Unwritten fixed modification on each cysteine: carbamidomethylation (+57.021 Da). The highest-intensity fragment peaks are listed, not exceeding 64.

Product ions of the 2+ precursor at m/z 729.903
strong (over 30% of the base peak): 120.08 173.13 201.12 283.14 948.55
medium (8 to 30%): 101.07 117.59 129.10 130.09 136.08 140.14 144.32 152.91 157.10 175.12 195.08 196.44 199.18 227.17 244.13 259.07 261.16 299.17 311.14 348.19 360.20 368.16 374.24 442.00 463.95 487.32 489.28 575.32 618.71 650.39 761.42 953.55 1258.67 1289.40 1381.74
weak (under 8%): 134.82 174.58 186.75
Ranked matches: {"TVFYGLQYILNK": "99%"}
Mods: none
Calculated mass: 1457.7919 Da
Backbone bonds with an ion: 7 of 11
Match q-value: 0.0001
Taxon: Sparus aurata
What each peak is: 261.16 (y2 +NK) | 374.24 (y3 +L) | 487.32 (y4 +I) | 650.39 (y5 +Y) | 948.55 (y8 +GLQ) | 1258.67 (y10 +FY) | 201.12 (b2 +TV) | 348.19 (b3 +F) | 129.10 (y1-H2O) | 130.09 (y1-NH3) | 244.13 (y2-NH3) | 761.42 (y6-NH3) | 173.13 (a2) | 199.18 (int IL-CO) | 227.17 (int IL) | 283.14 (int FY-CO) | 299.17 (int GLQ) | 311.14 (int FY) | 368.16 (int FYG) | 101.07 (imm. Q) | 120.08 (imm. F) | 136.08 (imm. Y)

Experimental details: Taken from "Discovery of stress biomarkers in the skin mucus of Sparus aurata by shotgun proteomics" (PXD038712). Material from Sparus aurata was analysed. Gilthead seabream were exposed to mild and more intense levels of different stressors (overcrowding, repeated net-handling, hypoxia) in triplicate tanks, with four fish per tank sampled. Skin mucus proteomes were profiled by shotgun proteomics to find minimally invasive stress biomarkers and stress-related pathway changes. Experimental condition: material: skin mucus; treatment: hypoxia. enzyme=trypsin. These spectra were measured on Q Exactive.